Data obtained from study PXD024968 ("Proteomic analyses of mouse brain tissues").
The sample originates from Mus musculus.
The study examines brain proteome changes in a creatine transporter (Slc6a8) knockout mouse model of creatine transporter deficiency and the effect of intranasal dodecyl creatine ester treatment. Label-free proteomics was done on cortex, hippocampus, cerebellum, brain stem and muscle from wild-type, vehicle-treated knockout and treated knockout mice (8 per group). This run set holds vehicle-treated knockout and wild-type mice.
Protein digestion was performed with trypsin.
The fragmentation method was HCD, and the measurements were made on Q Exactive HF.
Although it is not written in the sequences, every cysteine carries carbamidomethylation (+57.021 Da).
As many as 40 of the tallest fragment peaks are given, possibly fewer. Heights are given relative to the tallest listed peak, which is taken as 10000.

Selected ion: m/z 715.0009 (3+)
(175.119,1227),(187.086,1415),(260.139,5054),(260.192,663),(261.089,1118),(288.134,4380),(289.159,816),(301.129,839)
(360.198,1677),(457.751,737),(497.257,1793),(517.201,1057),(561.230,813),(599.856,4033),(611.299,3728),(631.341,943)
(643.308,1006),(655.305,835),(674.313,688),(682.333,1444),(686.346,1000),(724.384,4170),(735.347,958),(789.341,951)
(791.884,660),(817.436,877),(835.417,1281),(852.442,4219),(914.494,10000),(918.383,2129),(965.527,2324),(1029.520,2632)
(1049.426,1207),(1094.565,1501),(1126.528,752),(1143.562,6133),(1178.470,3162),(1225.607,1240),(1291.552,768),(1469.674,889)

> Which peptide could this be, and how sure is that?
KMEGDLN(deam)EMEIQLNHANR
Probability correct: 99%

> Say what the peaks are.
y1 at 175.119 | b2 at 260.139 | internal ME at 261.089 | y2 at 289.159 | y3 at 360.198 | y4 at 497.257 | b5 at 561.230 | y5 at 611.299 | b6 at 674.313 | y6 at 724.384 | y12^2 at 735.347 | b7 at 789.341 | y13^2 at 791.884 | y7-NH3 at 835.417 | y7 at 852.442 | b8 at 918.383 | y8 at 965.527 | b9 at 1049.426 | y9 at 1094.565 | b10 at 1178.470 | y10 at 1225.607 | b11 at 1291.552 | y12 at 1469.674

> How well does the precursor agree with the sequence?
Theory gives m/z 715.0017; the error is then -1.2 ppm.

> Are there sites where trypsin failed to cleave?
It contains 1, located after K1.